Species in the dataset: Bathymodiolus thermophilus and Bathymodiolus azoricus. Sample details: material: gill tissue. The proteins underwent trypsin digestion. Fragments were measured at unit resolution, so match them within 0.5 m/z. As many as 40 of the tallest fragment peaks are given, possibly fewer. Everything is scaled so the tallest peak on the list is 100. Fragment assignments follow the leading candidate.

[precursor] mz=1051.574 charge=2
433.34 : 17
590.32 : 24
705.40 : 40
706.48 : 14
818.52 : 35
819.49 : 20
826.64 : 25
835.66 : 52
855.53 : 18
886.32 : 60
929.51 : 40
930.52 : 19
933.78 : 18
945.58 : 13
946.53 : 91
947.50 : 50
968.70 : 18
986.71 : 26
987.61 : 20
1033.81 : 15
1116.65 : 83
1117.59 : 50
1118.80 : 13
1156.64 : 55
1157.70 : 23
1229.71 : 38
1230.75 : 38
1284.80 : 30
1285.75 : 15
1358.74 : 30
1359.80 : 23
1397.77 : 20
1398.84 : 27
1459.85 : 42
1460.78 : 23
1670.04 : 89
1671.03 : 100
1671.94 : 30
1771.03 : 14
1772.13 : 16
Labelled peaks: y5 at 590.32, y6 at 705.40, y7 at 818.52, y8 at 946.53, y10 at 1116.65, y11 at 1229.71, y12 at 1358.74, y13 at 1459.85, y15 at 1670.04, y15++ at 835.66, y16 at 1771.03, y16++ at 886.32, b4 at 433.34, b9 at 986.71, b11 at 1156.64, b12 at 1284.80, b13 at 1397.77, y8-NH3 at 929.51, y15-H2O++ at 826.64, y17-H2O++ at 933.78, b8-H2O at 855.53, b9-H2O at 968.70, y6 iso1 at 706.48, y7 iso1 at 819.49, y8-NH3 iso1 at 930.52, y8 iso1 at 947.50, b9 iso1 at 987.61, y10 iso1 at 1117.59, b11 iso1 at 1157.70, b12 iso1 at 1285.75, y12 iso1 at 1359.80, y13 iso1 at 1460.78, y15 iso1 at 1671.03, y16 iso1 at 1772.13
Peptide call: FAITPLTEIAVQIDTDLNK - 99%
PTMs: none
Intensity explained: 90%
Bond coverage: 10 of 18
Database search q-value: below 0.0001
Neutral mass: 2101.133 Da
Residues the ladder does not order: F1-I3, P5-L6, A10-V11, T15-K19